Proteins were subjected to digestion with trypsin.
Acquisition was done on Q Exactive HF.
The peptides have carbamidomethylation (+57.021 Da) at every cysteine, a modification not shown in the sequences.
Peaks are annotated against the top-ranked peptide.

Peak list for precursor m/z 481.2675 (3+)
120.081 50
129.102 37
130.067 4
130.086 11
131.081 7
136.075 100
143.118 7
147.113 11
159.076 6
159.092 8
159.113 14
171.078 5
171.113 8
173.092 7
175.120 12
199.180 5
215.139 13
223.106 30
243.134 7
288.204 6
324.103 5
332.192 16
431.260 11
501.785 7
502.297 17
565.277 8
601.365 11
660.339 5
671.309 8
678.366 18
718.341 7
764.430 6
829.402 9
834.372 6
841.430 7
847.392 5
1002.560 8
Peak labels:
147.11  y1
332.19  y3
431.26  y4
502.30  y5
601.37  y6
764.43  y7
565.28  b4
678.37  b5
841.43  b6
129.10  y1-H2O
130.09  y1-NH3
143.12  internal VA-CO
171.11  internal VA
324.10  internal YC
136.08  imm(Y)
Sequences that fit:
#1 KLYCIYVAVGQK, high, 99%
Modified residues: only the fixed ones | Share of listed intensity explained: 55% | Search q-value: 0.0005 | Measured neutral mass: 1440.781 Da | Order not fixed by the main ion series: K1-C4, G10-Q11